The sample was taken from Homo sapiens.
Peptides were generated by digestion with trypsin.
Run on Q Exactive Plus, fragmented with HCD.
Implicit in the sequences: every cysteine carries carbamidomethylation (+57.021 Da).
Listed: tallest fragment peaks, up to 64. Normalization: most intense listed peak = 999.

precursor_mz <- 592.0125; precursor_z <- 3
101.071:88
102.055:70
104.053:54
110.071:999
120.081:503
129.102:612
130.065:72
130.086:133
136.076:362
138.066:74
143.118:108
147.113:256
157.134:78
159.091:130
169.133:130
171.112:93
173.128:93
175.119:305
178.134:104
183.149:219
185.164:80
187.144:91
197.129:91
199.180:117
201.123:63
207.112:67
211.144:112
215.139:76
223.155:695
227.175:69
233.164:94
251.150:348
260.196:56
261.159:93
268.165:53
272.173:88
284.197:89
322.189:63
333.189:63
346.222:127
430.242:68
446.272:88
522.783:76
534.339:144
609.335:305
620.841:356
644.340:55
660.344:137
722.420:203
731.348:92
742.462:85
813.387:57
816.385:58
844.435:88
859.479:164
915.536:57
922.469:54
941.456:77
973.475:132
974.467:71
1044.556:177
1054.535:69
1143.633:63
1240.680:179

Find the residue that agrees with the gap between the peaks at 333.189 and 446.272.
The spacing of 113.083 matches leucine or isoleucine (L/I), whose residue mass is 113.084.

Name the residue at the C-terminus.
R (arginine).

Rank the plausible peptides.
HILGLPVGQHIYLSAR
Match confidence: high
Alternative assignments: none found

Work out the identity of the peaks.
immonium H	110.071
a2	223.155
immonium Y	136.076
y11^2	620.841
b2	251.150
y1	175.119
y5	609.335
int. LP-CO	183.149
y6	722.420
y11	1240.680
y9	1044.556
y7	859.479
b5	534.339
int. PV-CO	169.133
b3-H2O	346.222
int. IL-CO	199.180
int. LP	211.144
int. LG-CO	143.118
int. LS-CO	173.128
int. LG	171.112
int. PV	197.129
int. ILG	284.197
immonium Q	101.071
y4	446.272
y9^2	522.783
int. IL	227.175
y7^2	430.242
int. LS	201.123
y10	1143.633
y3	333.189
b9	915.536
int. GLP	268.165